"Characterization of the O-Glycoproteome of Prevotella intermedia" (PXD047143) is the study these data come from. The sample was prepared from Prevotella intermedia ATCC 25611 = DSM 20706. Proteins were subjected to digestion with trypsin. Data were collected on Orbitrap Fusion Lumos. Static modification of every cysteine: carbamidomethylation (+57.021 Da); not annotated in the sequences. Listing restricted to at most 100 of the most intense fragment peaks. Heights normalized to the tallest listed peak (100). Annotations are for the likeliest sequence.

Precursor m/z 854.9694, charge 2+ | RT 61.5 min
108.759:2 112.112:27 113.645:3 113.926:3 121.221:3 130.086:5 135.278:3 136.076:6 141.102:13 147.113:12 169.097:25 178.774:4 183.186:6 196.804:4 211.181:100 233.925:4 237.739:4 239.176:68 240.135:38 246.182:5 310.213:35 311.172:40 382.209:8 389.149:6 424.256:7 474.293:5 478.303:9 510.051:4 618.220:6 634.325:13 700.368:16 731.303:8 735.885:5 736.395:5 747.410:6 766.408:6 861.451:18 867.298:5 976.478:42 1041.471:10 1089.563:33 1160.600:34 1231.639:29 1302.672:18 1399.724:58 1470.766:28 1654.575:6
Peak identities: {"y1": 147.113, "y2": 246.182, "y4": 474.293, "y5": 634.325, "y6": 747.410, "y7": 861.451, "y8": 976.478, "y9": 1089.563, "y10": 1160.600, "y11": 1231.639, "y12": 1302.672, "y13": 1399.724, "y13 2+": 700.368, "y14": 1470.766, "y14 2+": 735.885, "b2": 239.176, "b3": 310.213, "b5": 478.303, "y1-NH3": 130.086, "a2": 211.181, "internal AP-CO": 141.102, "internal AP": 169.097, "internal APA": 240.135, "internal APAA": 311.172, "internal LCD": 389.149, "internal PAAAI": 424.256}
ID: (+26.02)-VIAPAAAIDNLCDLVK
Assignment confidence: likely, 70%
Observed mass: 1707.924 Da